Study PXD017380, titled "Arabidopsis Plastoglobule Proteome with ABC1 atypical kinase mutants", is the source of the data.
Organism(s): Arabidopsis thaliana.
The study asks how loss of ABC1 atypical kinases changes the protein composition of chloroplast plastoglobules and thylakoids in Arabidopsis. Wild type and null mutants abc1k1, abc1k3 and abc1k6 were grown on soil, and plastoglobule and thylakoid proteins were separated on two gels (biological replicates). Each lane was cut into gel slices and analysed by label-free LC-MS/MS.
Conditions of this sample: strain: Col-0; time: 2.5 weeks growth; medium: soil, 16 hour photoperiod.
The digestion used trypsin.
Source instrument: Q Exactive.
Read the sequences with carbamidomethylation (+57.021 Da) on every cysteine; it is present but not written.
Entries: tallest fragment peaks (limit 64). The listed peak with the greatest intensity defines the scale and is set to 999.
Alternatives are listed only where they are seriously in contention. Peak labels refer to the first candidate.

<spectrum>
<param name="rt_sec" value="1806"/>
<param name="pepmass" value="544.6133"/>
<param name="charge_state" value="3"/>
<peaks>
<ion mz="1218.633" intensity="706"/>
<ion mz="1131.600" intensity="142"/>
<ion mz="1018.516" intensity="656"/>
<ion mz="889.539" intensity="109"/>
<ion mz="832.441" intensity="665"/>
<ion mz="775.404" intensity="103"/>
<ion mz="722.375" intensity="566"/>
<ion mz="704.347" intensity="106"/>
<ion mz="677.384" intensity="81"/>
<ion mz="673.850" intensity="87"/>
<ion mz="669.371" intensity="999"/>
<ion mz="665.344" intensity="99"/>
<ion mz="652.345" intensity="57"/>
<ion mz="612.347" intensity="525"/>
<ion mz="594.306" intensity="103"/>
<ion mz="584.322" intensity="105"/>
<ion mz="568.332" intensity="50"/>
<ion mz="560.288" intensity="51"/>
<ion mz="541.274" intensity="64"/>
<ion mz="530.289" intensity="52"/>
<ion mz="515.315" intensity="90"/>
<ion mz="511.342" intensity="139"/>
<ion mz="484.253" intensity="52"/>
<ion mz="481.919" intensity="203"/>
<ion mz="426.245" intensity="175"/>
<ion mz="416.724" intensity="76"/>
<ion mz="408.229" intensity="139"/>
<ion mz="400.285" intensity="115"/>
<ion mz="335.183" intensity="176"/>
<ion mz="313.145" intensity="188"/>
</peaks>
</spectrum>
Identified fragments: y5 (612.347), y6 (669.371), y7 (832.441), y7²⁺ (416.724), y8 (1018.516), y9 (1131.600), y10 (1218.633), y11²⁺ (673.850), y12²⁺ (722.375), y12³⁺ (481.919), y6-NH3 (652.345)
Peptide candidates:
* STPQSIWYGPDRPK [99%]
Modified residues: none
Matched intensity: 70%
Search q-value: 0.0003
Measured neutral mass: 1630.818 Da
Order not fixed by the main ion series: S1-T2, P10-K14